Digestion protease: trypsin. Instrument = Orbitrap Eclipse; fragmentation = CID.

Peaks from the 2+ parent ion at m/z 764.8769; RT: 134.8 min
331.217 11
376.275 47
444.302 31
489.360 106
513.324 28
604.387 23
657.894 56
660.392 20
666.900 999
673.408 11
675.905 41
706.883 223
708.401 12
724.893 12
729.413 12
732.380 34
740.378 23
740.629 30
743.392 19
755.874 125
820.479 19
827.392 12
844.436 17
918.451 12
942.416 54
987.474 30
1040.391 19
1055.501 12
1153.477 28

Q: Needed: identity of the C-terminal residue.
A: K, that is, lysine.

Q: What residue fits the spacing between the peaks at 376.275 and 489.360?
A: Gap: 113.085 | Match: leucine or isoleucine (L/I) | Residue mass: 113.084

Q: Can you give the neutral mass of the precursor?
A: The neutral mass is 1527.739 Da, from (m/z − 1.00728) × 2.

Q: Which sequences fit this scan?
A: {"(tmt)-TIS(ph)FS(ph)DIK(tmt)": 0.99}

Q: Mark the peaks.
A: [(331.217, "b(1)"), (376.275, "y(1)"), (444.302, "b(2)"), (489.360, "y(2)"), (513.324, "b(3)-H3PO4"), (604.387, "y(3)"), (660.392, "b(4)-H3PO4"), (673.408, "y(4)-H3PO4"), (755.874, "precursor-H2O²⁺"), (820.479, "y(5)-H3PO4"), (827.392, "b(5)-H3PO4"), (918.451, "y(5)"), (942.416, "b(6)-H3PO4"), (987.474, "y(6)-H3PO4"), (1040.391, "b(6)"), (1055.501, "b(7)-H3PO4"), (1153.477, "b(7)")]

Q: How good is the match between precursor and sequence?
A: The error is 0.0 ppm relative to the theoretical m/z of 764.8769.

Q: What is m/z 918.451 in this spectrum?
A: Ion y(5) is the peak at m/z 918.451: the last 5 residues (FSDIK), charge 1+.